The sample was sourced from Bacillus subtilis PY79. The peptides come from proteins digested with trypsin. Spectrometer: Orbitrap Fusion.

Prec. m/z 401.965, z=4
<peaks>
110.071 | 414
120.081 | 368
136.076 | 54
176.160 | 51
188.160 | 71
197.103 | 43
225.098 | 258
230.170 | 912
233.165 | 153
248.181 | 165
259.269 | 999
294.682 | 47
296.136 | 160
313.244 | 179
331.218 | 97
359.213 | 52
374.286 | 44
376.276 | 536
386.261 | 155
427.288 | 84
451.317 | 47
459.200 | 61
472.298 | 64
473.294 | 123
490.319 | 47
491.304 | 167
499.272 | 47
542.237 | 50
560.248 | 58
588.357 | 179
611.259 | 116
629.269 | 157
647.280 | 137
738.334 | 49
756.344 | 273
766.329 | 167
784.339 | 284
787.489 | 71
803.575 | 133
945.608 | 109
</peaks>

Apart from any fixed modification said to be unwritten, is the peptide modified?
Yes. Mods: a TMT 6/10/11-plex tag on K12.

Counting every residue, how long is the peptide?
The peptide has 12 residues.

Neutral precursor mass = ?
With 1.00728 as the proton mass, (m/z − 1.00728) × 4 = 1603.831 Da.

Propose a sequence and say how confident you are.
SHAYTSHLFANK(tmt)
Est. probability: 99%

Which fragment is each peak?
imm. H = 110.071 | imm. F = 120.081 | imm. Y = 136.076 | a2 = 197.103 | b2 = 225.098 | cleaved tag = 230.170 | b3 = 296.136 | y1 = 376.276 | b4 = 459.200 | y2-NH3 = 473.294 | y2 = 490.319 | b5-H2O = 542.237 | b5 = 560.248 | b6-H2O = 629.269 | b6 = 647.280 | a7 = 756.344 | b7-H2O = 766.329 | b7 = 784.339

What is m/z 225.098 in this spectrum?
The ion observed at m/z 225.098 is b2. It represents the first 2 residues (SH), charge 1+.

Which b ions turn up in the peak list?
b2, b3, b4, b5, b6 and b7.